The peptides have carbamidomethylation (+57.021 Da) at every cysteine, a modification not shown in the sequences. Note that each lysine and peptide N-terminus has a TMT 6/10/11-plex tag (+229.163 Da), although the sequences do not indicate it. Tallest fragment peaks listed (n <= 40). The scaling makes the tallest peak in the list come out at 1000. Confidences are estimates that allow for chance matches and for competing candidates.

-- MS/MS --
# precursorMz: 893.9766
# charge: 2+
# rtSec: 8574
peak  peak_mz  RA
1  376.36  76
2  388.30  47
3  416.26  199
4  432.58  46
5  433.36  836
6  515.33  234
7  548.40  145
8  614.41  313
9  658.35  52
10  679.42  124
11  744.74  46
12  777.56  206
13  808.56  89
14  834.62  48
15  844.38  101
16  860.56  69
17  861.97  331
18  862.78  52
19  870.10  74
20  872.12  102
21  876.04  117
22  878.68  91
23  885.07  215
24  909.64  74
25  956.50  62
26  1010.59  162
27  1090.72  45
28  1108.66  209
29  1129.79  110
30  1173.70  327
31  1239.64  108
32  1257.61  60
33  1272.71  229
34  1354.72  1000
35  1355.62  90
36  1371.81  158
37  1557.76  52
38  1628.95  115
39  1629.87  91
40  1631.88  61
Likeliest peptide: WVVYTTEMN(+0.98)GK (prob. 0.99)
Chemical formula: C76[13C]8H129N15[15N]2O23S; Explained intensity: 77%; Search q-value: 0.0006; Stretches of unproven order: none
Ions assigned: y1 = 376.36 | y2 = 433.36 | y3 = 548.40 | y4 = 679.42 | y5 = 808.56 | y6 = 909.64 | y7 = 1010.59 | y8 = 1173.70 | y9 = 1272.71 | y10 = 1371.81 | b1 = 416.26 | b2 = 515.33 | b3 = 614.41 | b4 = 777.56 | b5 = 878.68 | b7 = 1108.66 | b8 = 1239.64 | b9 = 1354.72 | b5-H2O = 860.56 | b7-H2O = 1090.72 | a1 = 388.30 | p-H2O^2+ = 885.07 | b9 M+1 = 1355.62

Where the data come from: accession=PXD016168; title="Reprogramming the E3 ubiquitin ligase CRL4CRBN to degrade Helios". Sample species: Homo sapiens. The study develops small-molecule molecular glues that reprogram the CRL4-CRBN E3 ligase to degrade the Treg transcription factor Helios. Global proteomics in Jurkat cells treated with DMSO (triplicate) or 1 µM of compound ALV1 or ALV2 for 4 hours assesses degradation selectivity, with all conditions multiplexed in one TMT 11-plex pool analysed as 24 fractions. Experimental condition: run type: fraction series; strain: Jurkat; material: cells; health: T-cell acute lymphoblastic leukemia cell line; time: 4 hours; tmt channels: vehicle (DMSO) x3, ALV1 1 µM, ALV2 1 µM; fraction: 19. Peptides were produced with trypsin as the protease. Tandem mass spectra were obtained on Orbitrap Fusion Lumos by means of CID fragmentation. Low-resolution MS/MS; allow 0.5 m/z on fragment masses.